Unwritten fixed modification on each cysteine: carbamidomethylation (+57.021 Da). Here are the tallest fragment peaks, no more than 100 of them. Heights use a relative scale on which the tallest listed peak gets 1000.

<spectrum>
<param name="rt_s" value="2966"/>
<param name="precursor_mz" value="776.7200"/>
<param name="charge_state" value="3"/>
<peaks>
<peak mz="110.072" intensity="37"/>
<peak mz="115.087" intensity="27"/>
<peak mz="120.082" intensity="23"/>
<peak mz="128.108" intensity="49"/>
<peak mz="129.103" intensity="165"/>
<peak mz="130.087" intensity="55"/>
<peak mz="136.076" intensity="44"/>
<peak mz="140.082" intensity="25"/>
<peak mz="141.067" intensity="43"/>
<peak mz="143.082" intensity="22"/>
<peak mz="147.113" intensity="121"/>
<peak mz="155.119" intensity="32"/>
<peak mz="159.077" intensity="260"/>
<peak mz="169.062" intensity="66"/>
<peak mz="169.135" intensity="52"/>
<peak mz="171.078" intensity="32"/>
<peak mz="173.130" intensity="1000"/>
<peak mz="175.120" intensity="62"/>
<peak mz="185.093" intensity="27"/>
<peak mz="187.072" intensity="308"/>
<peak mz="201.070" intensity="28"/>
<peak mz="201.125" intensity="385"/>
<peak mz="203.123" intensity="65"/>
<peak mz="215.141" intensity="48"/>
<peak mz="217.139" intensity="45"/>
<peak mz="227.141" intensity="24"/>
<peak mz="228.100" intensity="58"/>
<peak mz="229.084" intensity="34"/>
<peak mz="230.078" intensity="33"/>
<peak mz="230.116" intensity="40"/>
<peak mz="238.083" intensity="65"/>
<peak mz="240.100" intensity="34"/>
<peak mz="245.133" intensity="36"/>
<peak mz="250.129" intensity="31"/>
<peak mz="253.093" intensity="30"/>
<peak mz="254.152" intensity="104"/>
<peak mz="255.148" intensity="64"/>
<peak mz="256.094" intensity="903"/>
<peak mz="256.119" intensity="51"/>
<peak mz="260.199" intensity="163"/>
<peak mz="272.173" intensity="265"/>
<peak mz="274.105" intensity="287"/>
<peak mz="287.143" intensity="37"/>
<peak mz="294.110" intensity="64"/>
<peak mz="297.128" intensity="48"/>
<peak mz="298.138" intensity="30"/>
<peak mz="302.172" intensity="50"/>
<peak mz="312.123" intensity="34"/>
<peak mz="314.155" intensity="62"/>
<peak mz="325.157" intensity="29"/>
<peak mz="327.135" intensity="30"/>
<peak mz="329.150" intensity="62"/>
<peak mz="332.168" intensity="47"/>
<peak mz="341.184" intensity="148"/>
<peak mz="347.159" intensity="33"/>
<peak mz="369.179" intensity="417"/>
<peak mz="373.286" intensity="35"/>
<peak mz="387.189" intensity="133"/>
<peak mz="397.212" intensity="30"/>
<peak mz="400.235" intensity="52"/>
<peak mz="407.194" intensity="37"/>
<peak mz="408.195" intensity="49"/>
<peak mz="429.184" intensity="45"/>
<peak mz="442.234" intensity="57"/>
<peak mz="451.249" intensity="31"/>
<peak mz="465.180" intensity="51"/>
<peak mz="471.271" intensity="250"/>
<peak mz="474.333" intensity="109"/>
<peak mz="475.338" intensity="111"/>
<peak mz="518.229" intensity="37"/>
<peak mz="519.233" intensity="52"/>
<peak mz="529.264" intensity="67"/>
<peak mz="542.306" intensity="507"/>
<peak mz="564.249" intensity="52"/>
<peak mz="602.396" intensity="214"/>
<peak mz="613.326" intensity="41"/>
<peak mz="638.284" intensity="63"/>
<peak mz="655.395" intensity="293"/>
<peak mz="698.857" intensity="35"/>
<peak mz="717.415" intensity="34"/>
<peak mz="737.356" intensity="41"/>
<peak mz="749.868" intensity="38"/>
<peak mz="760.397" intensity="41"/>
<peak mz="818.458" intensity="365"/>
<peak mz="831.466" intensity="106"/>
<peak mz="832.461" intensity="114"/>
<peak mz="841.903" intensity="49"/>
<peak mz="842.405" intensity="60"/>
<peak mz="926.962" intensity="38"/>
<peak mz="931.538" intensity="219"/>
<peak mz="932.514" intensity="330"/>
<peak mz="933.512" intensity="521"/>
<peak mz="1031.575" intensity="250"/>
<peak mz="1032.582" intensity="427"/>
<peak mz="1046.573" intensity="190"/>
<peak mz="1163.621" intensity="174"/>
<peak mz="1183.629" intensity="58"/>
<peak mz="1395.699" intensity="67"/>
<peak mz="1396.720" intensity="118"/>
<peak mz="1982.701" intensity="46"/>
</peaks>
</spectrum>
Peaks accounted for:
ion	m/z
y5	542.306
y7	818.458
y6	655.395
y2	272.173
y4	471.271
y8	931.538
y9	1046.573
y12	1395.699
y2-NH3	255.148
y1	175.120
y10	1183.629
y3	400.235
a3	302.172
a2	215.141
Imm-Y	136.076
Imm-H	110.072
internal-TSSA	347.159
Possible sequences:
#1 [Acetyl]-VTSSAVCVSPDHDIYLAAQPR, 99%
PTMs: acetylation on the N-terminus
Calculated monoisotopic mass: 2327.1216 Da
Intensity explained: 22%
Neutral mass: 2327.138 Da

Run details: Sample from Homo sapiens. Peptides were fragmented with HCD.